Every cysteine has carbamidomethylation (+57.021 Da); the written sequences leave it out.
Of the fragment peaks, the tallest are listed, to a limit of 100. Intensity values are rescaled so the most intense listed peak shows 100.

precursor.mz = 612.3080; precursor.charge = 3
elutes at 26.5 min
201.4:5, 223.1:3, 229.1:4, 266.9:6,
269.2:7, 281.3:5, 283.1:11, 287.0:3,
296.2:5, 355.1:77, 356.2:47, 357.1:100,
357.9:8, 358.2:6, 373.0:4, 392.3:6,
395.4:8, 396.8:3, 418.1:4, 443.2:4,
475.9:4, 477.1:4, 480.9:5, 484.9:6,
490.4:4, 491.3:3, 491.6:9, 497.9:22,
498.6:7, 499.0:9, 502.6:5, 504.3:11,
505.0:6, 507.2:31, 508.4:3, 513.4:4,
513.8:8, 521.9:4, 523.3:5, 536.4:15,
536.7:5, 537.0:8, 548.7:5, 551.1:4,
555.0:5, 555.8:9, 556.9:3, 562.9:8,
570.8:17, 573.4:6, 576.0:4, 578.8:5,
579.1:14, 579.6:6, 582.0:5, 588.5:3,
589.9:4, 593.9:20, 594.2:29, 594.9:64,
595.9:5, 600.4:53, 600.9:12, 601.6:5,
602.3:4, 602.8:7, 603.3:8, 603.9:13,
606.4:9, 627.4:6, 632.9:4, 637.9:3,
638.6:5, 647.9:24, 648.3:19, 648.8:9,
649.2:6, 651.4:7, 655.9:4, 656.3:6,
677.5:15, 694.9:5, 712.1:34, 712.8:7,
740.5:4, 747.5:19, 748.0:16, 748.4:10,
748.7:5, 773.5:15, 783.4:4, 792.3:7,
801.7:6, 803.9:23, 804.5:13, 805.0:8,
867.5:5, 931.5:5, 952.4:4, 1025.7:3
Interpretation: EVLAQSEKTGDAVDGTSK, 99%
PTMs: none
Formula: C75H127N21O32
Monoisotopic mass: 1833.8956 Da
Explained intensity: 18%
Bonds covered: 7 of 17
Observed mass: 1833.902 Da
Peaks accounted for: [(229.1, "b2"), (392.3, "y4"), (395.4, "b4-H2O"), (507.2, "y5"), (508.4, "y5 iso1"), (536.4, "y16+++"), (570.8, "b11-H2O++"), (647.9, "y13++"), (677.5, "y7"), (712.1, "y14++"), (747.5, "y15++"), (803.9, "y16++")]

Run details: The sample was prepared from Arabidopsis thaliana. Recorded for this sample: strain: Col-0; material: seedlings; time: 12 days growth; extract: Strep-Tactin affinity purification of TST-AGO1 complexes. The proteins had been digested by trypsin. The mass spectrometer used was Orbitrap Fusion, with CID as the fragmentation method. Fragment m/z values are accurate only to about 0.5.